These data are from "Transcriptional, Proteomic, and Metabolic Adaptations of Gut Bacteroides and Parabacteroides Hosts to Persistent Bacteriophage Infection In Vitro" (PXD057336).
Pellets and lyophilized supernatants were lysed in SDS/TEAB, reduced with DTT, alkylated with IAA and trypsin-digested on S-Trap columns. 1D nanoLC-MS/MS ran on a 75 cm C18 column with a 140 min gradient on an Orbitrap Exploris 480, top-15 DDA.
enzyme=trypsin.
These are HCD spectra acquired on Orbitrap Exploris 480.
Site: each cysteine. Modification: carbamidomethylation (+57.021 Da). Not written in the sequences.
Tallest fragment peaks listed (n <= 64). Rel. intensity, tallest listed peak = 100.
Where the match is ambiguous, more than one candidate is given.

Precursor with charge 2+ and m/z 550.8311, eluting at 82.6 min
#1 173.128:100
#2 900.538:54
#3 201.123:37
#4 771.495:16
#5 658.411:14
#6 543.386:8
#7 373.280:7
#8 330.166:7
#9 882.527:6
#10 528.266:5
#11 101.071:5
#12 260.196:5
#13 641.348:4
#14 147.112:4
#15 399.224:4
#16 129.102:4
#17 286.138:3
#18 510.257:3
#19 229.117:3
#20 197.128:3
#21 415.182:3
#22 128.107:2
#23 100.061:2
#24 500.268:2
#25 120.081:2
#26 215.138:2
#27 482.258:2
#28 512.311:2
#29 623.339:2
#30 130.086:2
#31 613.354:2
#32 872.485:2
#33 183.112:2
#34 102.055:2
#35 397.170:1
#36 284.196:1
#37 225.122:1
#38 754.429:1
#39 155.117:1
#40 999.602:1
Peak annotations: {"y1": 147.112, "y2": 260.196, "y3": 373.280, "y5": 543.386, "y6": 658.411, "y7": 771.495, "y8": 900.538, "y9": 999.602, "b2": 201.123, "b3": 330.166, "y1-18": 129.102, "y1-17": 130.086, "y8-18": 882.527, "b2-18": 183.112, "a2": 173.128, "int(VE)": 229.117, "int(GIL)": 284.196, "int(IDG)": 286.138, "int(IDGI)": 399.224, "int(EIDG)": 415.182, "imm. E": 102.055}
Plausible peptides:
#1 TVEIDGILLK (0.99)
Modified residues: none; Formula: C50H89N11O16; Monoisotopic mass: 1099.6489 Da; Intensity explained: 86%; Backbone bonds with an ion: 8 of 9; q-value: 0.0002; Protein's organism: Bacteroides intestinalis